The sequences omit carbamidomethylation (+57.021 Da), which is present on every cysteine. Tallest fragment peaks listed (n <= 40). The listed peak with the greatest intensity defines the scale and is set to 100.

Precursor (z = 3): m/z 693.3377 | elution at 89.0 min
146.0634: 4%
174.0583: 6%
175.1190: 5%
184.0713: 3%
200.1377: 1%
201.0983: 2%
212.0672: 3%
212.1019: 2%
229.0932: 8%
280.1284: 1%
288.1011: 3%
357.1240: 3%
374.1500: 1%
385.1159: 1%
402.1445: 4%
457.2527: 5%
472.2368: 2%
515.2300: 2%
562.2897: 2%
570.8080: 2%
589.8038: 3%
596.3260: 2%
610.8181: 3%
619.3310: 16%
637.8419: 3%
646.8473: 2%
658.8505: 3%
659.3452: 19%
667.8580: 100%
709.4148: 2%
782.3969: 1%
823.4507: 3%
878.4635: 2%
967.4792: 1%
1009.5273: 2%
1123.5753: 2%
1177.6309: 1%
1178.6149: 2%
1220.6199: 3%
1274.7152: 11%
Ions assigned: 175.1190 = y1, 457.2527 = y4, 570.8080 = y9++, 619.3310 = y10++, 667.8580 = y11++, 782.3969 = y13++, 174.0583 = b1, 288.1011 = b2, 402.1445 = b3, 515.2300 = b4, 596.3260 = y5-NH3, 709.4148 = y6-NH3, 823.4507 = y7-NH3, 1009.5273 = y8-NH3, 1123.5753 = y9-NH3, 562.2897 = y9-NH3++, 1220.6199 = y10-NH3, 610.8181 = y10-NH3++, 659.3452 = y11-NH3++, 385.1159 = b3-NH3, 146.0634 = a1, 374.1500 = a3, 201.0983 = int. NN-CO, 212.1019 = int. PN, 229.0932 = int. NN
Best match: (+42.01)-MNNLNDPPNWNIRPNAR (99%)
Modified residues: acetylation on the N-terminus
Molecular formula: C88H136N30O27S
Monoisotopic mass: 2076.9912 Da
Explained intensity: 82%
Cleavages seen: 9 of 16
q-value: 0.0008
From protein: Coiled-coil domain-containing protein 127 (Ccdc127, Q3TC33)
Taxon: Mus musculus
Precursor neutral mass: 2076.991 Da

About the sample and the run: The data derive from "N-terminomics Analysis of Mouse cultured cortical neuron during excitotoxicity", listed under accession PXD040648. Sample from Mus musculus. RIPA lysates, acetone precipitation, reduction/alkylation, light/heavy formaldehyde dimethylation, 1:1 mixing, trypsin digestion, polyglycerol-aldehyde negative selection of N-terminal peptides (TAILS), SDB-RPS desalting, fractionation, LC-MS/MS on LTQ-Orbitrap. Sample conditions: strain: C57BL/6; material: primary cortical neurons (embryonic, 7 days in vitro); medium: neurobasal medium with B27; extract: N-terminal peptide enrichment (TAILS); fraction: fraction 2. Digested with trypsin. Instrument: LTQ Orbitrap (fragmentation by HCD).